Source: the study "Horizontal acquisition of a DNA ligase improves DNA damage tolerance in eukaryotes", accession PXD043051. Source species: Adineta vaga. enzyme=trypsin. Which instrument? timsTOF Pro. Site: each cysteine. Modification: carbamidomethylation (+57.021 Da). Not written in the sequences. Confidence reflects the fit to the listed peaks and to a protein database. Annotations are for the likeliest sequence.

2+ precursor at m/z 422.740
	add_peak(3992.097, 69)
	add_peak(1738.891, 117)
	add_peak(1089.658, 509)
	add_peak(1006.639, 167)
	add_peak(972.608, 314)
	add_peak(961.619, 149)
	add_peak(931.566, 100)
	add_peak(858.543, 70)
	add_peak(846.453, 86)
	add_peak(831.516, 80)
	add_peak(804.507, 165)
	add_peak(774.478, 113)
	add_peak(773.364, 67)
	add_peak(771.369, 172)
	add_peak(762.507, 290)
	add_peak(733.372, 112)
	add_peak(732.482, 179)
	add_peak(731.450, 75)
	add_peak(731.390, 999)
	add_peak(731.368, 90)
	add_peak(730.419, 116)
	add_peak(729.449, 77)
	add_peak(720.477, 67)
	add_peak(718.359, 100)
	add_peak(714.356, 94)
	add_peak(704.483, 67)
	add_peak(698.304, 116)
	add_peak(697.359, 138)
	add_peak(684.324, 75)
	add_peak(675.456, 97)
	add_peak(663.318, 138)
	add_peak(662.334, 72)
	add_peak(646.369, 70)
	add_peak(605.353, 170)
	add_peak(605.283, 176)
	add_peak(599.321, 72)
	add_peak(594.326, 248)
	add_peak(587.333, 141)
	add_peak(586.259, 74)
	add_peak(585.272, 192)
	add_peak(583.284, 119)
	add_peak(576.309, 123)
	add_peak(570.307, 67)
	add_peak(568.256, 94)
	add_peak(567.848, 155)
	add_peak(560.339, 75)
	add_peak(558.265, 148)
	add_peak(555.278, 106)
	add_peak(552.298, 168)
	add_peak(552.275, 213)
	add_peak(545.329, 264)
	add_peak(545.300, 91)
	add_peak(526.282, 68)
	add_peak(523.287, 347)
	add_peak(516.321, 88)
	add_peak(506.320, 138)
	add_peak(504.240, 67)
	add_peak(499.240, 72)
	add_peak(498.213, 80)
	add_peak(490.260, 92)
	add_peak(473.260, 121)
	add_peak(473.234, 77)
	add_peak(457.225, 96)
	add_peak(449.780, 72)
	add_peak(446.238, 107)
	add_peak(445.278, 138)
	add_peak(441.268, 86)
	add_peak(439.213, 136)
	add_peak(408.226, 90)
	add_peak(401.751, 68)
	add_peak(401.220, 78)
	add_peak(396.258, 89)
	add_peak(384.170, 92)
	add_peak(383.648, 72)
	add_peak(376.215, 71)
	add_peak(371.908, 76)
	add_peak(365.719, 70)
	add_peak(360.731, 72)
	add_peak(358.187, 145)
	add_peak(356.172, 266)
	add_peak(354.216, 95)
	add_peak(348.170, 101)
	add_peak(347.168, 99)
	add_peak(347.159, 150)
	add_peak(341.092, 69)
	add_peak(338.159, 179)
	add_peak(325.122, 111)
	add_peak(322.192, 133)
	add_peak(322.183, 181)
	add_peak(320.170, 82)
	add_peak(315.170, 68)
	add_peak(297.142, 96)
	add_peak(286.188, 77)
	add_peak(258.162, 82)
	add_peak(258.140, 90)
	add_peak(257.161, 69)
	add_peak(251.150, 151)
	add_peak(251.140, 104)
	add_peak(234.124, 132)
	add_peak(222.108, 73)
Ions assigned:
b2	251.150
y2-H2O	257.161
y2-NH3	258.140
b3	322.183
y3	376.215
y4	523.287
b5-H2O	552.298
b5	570.307
y5-H2O	576.309
y5	594.326
y6-NH3	714.356
y6	731.390
Leading candidate: IHAFTQK 99%
Modified residues: none
Molecular formula: C39H61N11O10
Cleavages seen: 5 of 6
Precursor neutral mass: 843.465 Da
Residues whose order the peaks leave open: Q6-K7